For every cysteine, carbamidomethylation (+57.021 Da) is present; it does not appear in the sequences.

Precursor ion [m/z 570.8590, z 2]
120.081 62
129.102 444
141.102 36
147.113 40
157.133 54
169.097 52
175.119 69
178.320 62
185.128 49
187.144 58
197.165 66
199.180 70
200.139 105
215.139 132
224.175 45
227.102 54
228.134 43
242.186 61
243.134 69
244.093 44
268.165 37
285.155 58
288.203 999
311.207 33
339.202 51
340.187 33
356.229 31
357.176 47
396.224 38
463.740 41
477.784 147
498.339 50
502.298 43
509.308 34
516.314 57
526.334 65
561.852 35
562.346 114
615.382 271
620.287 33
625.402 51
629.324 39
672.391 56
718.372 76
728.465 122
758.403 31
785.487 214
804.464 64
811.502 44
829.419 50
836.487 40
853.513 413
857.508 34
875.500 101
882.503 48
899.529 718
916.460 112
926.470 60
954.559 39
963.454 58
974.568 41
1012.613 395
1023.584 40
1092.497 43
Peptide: KLNGIVLDLR [50%]; alternatively KLNGLVLDLR [50%]
Fragment annotation (best match):
120.081 62 unassigned
129.102 444 unassigned
141.102 36 unassigned
147.113 40 unassigned
157.133 54 unassigned
169.097 52 unassigned
175.119 69 y1
178.320 62 unassigned
185.128 49 unassigned
187.144 58 unassigned
197.165 66 unassigned
199.180 70 unassigned
200.139 105 internal LN-CO
215.139 132 unassigned
224.175 45 b2-H2O
227.102 54 unassigned
228.134 43 internal LN
242.186 61 b2
243.134 69 unassigned
244.093 44 unassigned
268.165 37 unassigned
285.155 58 internal LNG
288.203 999 y2
311.207 33 unassigned
339.202 51 b3-NH3
340.187 33 unassigned
356.229 31 b3
357.176 47 unassigned
396.224 38 b4-NH3
463.740 41 unassigned
477.784 147 unassigned
498.339 50 a5
502.298 43 unassigned
509.308 34 b5-NH3
516.314 57 y4
526.334 65 b5
561.852 35 prec-H2O(2+)
562.346 114 prec-NH3(2+)
615.382 271 y5
620.287 33 unassigned
625.402 51 b6
629.324 39 unassigned
672.391 56 unassigned
718.372 76 unassigned
728.465 122 y6
758.403 31 unassigned
785.487 214 y7
804.464 64 unassigned
811.502 44 unassigned
829.419 50 unassigned
836.487 40 b8-NH3
853.513 413 b8
857.508 34 unassigned
875.500 101 unassigned
882.503 48 y8-NH3
899.529 718 y8
916.460 112 unassigned
926.470 60 unassigned
954.559 39 unassigned
963.454 58 unassigned
974.568 41 unassigned
1012.613 395 y9
1023.584 40 unassigned
1092.497 43 unassigned

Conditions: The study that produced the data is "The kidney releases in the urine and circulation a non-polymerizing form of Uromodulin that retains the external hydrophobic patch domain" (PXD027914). The sample: organism: Homo sapiens; method: Orbitrap Fusion Lumos, trypsin digest, EThcD. Proteins were cut into peptides with trypsin. Ions fragmented via HCD.